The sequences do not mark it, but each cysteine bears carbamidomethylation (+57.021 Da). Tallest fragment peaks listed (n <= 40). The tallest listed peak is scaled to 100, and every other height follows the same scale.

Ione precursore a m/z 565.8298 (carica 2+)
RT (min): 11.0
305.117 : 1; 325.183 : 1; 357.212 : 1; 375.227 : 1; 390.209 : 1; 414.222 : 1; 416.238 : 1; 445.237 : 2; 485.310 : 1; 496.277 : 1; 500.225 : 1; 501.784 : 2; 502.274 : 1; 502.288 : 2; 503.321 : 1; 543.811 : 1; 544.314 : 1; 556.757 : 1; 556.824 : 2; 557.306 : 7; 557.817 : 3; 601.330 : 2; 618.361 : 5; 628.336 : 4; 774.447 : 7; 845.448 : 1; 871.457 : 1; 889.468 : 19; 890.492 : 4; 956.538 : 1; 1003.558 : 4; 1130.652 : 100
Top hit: KIDGVDKVTR, probability 99%
Mods: none
Monoisotopic mass: 1129.6455 Da
Cleavages seen: 6 of 9
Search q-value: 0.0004
Precursor neutral mass: 1129.645 Da
Identified fragments:
m/z 503.321: y4
m/z 618.361: y5
m/z 774.447: y7
m/z 889.468: y8
m/z 445.237: y8^2
m/z 501.784: y9^2
m/z 357.212: b3
m/z 628.336: b6
m/z 956.538: b9
m/z 485.310: y4-18
m/z 601.330: y5-17
m/z 871.457: y8-18
m/z 496.277: b5-17
m/z 556.824: prec-18^2
m/z 557.306: prec-17^2
m/z 1130.652: prec
m/z 502.288: y9^2 isotope

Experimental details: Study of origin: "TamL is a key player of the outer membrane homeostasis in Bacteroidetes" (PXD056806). Sample origin: Flavobacterium johnsoniae. Cleaved with trypsin. For these measurements the instrument was timsTOF Pro.